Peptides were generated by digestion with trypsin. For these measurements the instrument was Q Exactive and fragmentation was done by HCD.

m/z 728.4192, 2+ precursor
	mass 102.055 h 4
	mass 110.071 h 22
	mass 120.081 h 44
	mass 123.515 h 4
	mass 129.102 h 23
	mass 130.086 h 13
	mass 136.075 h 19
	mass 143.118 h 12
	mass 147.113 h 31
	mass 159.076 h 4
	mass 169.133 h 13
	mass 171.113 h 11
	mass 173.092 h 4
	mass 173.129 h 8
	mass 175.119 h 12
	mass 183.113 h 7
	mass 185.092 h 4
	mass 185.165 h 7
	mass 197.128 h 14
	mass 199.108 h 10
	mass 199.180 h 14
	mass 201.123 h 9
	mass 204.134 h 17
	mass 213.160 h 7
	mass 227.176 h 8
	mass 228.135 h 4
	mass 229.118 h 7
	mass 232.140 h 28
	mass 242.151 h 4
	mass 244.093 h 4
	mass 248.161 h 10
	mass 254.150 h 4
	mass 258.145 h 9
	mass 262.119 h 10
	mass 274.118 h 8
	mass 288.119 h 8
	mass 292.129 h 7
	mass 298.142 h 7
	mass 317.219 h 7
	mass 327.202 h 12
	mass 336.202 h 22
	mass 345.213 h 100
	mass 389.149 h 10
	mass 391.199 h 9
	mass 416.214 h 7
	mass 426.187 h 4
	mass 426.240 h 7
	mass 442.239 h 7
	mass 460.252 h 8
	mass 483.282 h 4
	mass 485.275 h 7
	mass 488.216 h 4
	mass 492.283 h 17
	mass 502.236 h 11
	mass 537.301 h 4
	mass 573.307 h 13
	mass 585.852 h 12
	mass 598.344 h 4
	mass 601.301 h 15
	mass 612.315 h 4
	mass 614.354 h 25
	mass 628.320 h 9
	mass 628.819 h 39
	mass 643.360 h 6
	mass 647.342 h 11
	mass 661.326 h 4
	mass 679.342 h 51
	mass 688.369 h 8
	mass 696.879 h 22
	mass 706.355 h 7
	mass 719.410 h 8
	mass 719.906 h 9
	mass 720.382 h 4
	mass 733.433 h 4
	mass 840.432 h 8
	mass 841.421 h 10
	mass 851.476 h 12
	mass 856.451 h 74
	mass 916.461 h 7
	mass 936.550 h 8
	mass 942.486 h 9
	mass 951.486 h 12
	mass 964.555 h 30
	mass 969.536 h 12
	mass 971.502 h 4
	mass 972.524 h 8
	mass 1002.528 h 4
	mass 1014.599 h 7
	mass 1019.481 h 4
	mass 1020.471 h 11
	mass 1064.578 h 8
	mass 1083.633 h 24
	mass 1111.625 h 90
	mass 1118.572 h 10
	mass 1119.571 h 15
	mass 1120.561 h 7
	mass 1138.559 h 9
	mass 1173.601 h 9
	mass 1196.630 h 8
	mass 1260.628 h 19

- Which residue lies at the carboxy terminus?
  Lysine [K].

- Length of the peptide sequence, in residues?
  Peptide length = 14 residues.

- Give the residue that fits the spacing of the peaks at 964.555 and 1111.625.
  The gap is 147.070, which matches phenylalanine (F), residue mass 147.068.

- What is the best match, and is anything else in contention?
  GIDRPAIGALFPTK
Probability correct: 99%

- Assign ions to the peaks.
  imm F = 120.081, y1-18 = 129.102, y1-17 = 130.086, a2 = 143.118, y1 = 147.113, b2 = 171.113, internal-AIG = 242.151, y2 = 248.161, a3 = 258.145, y3-18 = 327.202, y3 = 345.213, b9^2 = 426.240, b4 = 442.239, y4 = 492.283, y11^2 = 585.852, y12^2 = 643.360, parent-18^2 = 719.410, parent-17^2 = 719.906, b9 = 851.476, b10 = 964.555, y10 = 1014.599, a11 = 1083.633, b11 = 1111.625
Likely also present: VPSGM(ox)LPALDLDGR (2+, m/z 728.88): y1 = 175.119, b2 = 197.128, y2 = 232.140, y4 = 460.252, b5 = 488.216, b6 = 601.301, y8 = 856.451, y9 = 969.536, y11 = 1173.601, y12 = 1260.628